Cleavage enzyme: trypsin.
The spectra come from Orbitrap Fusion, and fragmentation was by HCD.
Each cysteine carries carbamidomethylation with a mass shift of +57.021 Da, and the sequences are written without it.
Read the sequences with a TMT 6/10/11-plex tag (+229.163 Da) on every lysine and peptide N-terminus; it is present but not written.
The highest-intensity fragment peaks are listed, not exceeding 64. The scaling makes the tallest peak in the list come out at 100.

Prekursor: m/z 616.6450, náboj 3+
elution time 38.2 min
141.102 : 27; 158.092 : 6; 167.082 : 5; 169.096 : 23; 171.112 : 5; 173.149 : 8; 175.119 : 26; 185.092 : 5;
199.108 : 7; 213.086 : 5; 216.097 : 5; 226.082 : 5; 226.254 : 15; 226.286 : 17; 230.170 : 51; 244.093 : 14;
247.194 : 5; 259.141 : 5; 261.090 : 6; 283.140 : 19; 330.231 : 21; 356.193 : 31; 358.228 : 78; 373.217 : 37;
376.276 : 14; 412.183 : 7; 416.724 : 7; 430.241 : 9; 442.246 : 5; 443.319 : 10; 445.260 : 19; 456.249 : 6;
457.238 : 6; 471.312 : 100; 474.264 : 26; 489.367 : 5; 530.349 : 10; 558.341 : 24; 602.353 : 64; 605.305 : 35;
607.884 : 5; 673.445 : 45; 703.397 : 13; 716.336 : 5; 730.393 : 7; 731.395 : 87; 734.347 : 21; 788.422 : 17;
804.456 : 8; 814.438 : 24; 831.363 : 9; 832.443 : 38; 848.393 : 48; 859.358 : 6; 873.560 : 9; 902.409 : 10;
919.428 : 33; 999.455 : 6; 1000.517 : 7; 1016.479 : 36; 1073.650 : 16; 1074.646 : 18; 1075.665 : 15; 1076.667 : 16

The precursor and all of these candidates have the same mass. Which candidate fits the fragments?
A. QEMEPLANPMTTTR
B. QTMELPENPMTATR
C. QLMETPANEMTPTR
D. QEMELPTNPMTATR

Option: C; peptide: QLMETPANEMTPTR.

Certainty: 0.99
Fragment assignments: b(2) 471.312 | b(4) 731.395 | b(1) 358.228 | b(3) 602.353 | intact tag 230.170 | y(7) 848.393 | b(5) 832.443 | y(3) 373.217 | y(9) 1016.479 | y(5) 605.305 | y(8) 919.428 | y(3)-NH3 356.193 | internal PA-CO 141.102 | y(1) 175.119 | y(4) 474.264 | b(5)-H2O 814.438 | internal PA 169.096 | y(6) 734.347 | a(1) 330.231 | internal PAN 283.140 | internal NE 244.093 | a(4) 703.397 | y(8)-NH3 902.409 | a(2) 443.319 | y(7)-NH3 831.363 | internal TP 199.108 | internal PANE 412.183 | y(9)-NH3 999.455 | y(4)-H2O 456.249 | y(1)-NH3 158.092 | internal ME 261.090 | y(4)-NH3 457.238 | internal NE-CO 216.097 | internal NE-H2O 226.082 | internal TP-CO 171.112 | y(2)-NH3 259.141 | y(6)-H2O 716.336